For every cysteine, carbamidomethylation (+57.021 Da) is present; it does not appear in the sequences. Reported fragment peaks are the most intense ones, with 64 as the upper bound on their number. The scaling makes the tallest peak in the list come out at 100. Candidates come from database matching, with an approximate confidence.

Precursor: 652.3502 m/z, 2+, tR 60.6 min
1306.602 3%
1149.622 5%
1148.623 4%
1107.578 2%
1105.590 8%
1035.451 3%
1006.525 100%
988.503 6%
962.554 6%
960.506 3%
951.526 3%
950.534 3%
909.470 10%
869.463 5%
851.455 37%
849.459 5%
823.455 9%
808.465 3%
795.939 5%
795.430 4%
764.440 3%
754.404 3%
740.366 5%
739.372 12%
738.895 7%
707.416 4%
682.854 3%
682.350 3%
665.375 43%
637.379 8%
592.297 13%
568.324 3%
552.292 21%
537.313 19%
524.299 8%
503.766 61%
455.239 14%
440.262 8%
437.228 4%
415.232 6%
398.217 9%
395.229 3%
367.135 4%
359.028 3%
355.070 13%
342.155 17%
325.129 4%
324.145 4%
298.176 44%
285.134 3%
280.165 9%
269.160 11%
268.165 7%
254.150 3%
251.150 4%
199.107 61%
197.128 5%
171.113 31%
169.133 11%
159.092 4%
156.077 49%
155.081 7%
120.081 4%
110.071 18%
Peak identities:
110.071  Imm-H
120.081  Imm-F
155.081  int(PG)
156.077  y1+
159.092  Imm-W
169.133  int(PV-CO)
171.113  a2+
197.128  int(PV)
199.107  b2+
251.150  int(HL)
254.150  int(VPG)
268.165  int(PGL)
280.165  b3-H2O+
285.134  int(FH)
298.176  b3+
324.145  y2-H2O+
342.155  y2+
395.229  b4+
398.217  int(LFH)
415.232  int(PGLF)
437.228  y3-H2O+
455.239  y3+
503.766  y8++
552.292  int(PGLFH)
592.297  y4+
665.375  int(PGLFHL)
739.372  y5+
849.459  b8+
909.470  y7+
1006.525  y8+
1105.590  y9+
1148.623  b10+
1149.622  b10+ isotope
Putative IDs:
1) TPVPGLFHLWH, probability 99%
Mods: none
Theoretical neutral mass: 1302.6873 Da
Precursor mass error: -1.1 ppm
Intensity explained: 75%
Cleavages seen: 8 of 10
Protein match: Chondroitin sulfate N-acetylgalactosaminyltransferase 2 (CSGALNACT2, Q8N6G5)
Residues whose order the peaks leave open: T1-P2, G5-L6

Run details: Species: Homo sapiens. Fragmented by HCD.